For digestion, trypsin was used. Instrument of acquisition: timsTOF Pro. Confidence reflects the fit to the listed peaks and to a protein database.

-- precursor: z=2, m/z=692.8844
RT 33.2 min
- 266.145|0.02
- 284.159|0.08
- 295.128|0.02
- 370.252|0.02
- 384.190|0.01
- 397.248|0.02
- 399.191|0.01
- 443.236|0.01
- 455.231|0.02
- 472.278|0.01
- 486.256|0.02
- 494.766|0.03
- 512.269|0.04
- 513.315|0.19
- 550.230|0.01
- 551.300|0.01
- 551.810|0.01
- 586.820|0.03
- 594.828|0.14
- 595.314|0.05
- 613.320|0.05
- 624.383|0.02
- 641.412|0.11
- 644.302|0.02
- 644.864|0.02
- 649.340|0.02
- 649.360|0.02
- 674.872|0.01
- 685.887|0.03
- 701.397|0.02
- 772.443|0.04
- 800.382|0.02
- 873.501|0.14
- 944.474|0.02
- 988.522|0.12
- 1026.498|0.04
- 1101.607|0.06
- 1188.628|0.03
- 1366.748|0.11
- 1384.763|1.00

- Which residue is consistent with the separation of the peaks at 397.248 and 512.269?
  Between the peaks lies a gap of 115.021, matching aspartate (D), for which the residue mass is 115.027.

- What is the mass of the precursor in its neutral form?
  In daltons, 1383.754, from (m/z − 1.00728) × 2.

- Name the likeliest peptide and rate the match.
  * PVSIDTMKPAVAR [0.99]

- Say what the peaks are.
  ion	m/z
y5	513.315
y6	641.412
y7	772.443
y8	873.501
y9	988.522
y9^2+	494.766
y10	1101.607
y10^2+	551.300
y11	1188.628
y11^2+	594.828
b3	284.159
b4	397.248
b5	512.269
b6	613.320
y6-17	624.383
y9-17^2+	486.256
b3-18	266.145
b6-18	595.314
p	1384.763

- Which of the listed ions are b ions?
  b3, b4, b5 and b6.

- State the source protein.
  Dihydropteroate synthase (CCNA_03332, A0A0H3CCU6), residues 84 to 96.